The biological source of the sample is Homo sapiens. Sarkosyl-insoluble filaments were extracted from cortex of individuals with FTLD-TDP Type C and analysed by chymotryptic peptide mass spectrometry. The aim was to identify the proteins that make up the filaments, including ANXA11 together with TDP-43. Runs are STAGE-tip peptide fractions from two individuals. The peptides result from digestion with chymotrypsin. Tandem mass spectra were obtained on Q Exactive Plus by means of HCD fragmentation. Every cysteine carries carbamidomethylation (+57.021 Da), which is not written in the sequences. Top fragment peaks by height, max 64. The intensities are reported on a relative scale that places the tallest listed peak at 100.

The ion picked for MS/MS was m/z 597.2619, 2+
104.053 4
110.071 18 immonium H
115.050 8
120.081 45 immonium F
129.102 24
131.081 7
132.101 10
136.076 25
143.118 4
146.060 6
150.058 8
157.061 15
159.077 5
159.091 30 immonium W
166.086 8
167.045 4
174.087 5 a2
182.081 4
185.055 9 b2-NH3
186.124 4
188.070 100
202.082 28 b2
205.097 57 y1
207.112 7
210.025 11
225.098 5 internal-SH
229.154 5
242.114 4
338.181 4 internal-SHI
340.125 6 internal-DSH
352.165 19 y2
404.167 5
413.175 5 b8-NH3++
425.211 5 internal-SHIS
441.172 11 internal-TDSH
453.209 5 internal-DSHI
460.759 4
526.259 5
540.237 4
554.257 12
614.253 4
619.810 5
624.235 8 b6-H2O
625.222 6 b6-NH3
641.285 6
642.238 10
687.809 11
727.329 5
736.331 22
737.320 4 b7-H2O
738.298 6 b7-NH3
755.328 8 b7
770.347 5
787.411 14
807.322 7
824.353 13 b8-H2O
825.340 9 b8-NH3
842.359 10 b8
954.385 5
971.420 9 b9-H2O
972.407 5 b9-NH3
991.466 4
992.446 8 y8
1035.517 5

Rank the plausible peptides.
{"SNTDSHISFW": 0.99}

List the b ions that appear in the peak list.
b2, b7 and b8.

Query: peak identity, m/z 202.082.
Identity of m/z 202.082: b2 - the first 2 residues (SN), charge 1+.

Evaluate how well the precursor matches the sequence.
Since the calculated m/z is 597.2647, the error works out to -4.7 ppm.